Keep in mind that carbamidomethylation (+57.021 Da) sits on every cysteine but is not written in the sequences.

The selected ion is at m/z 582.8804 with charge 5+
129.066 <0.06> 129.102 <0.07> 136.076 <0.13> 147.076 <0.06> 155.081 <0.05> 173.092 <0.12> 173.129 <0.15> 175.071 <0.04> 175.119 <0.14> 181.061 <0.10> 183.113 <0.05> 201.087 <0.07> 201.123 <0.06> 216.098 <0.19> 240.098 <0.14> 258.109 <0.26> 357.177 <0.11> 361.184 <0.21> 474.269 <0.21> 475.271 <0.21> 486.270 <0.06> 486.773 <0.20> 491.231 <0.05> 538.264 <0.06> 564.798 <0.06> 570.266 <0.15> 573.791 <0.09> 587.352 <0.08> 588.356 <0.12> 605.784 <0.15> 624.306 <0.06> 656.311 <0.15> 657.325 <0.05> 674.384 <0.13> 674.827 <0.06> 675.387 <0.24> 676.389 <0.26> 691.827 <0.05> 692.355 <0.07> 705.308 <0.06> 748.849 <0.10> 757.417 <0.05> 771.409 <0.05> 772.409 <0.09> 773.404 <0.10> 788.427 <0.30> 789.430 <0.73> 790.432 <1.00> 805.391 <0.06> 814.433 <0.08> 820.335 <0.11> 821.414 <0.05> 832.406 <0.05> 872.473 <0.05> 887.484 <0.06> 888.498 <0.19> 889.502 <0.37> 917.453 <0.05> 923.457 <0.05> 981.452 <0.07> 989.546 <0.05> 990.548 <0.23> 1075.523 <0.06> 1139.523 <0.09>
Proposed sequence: SQAETGEIKGHYLNATAGTCEEM[+15.9949]LKR
Confidence: highly likely
Lower-ranked matches: none close
PTMs: oxidation on M23; Chemical formula: C120H196N36O44S2; Intensity explained: 19%; Bond coverage: 11 of 25; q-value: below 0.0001; Residues the ladder does not order: S1-Q2, A3-E4, T5-Y12, G18-T19, E21-K25
Annotation:
136.076: imm Y
175.119: y1
216.098: b2
491.231: y7^2
538.264: y9-CH4SO^2
570.266: y9^2
605.784: y10^2
624.306: y11-CH4SO^2
656.311: y11^2
691.827: y12^2
748.849: y13^2
805.391: y14^2
821.414: y6
832.406: y22^3
917.453: y7-CH4SO
981.452: y7
1075.523: y9-CH4SO
1139.523: y9
Probable co-eluting peptide: SSTVNSIIGER/2 at m/z 581.81, with b2 175.071, y3 361.184, y4 474.269, y5 587.352, y6 674.384, y7 788.427

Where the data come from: This one is from Lathyrus oleraceus. The protease used was trypsin. Run on Orbitrap Eclipse.